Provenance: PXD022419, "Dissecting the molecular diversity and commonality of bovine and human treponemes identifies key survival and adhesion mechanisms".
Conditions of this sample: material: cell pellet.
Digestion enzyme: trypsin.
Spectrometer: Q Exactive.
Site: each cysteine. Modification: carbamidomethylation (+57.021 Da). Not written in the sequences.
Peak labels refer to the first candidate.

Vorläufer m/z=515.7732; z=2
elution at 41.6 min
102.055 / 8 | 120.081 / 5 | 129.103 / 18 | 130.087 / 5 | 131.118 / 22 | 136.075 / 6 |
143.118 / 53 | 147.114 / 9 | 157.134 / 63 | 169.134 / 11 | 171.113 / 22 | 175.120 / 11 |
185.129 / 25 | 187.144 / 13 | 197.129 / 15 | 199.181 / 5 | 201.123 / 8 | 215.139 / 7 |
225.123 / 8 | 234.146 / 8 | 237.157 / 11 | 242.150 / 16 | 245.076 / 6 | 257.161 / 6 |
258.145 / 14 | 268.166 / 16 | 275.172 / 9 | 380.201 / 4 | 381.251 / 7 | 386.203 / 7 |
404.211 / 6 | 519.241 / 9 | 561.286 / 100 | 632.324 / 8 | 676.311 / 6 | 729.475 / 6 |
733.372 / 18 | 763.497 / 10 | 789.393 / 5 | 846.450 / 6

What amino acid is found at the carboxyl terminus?
R = arginine.

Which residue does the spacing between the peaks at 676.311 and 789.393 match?
The separation is 113.082, consistent with leucine or isoleucine (L/I) at residue mass 113.084.

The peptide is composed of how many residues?
Number of residues: 9.

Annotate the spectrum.
175.120,y1
561.286,y5
676.311,y6
789.393,y7
242.150,b2
225.123,b2-NH3

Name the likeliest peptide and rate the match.
- IQLDPASMR	almost certain, 99%

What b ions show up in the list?
b2.

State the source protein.
PilZ domain-containing protein (FUT82_13145, A0A0B7GVR4, Treponema phagedenis), residues 152 to 160.

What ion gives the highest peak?
The identity of the m/z 561.286 peak is y5: the last 5 residues (PASMR), charge 1+.

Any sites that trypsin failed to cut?
Zero missed sites.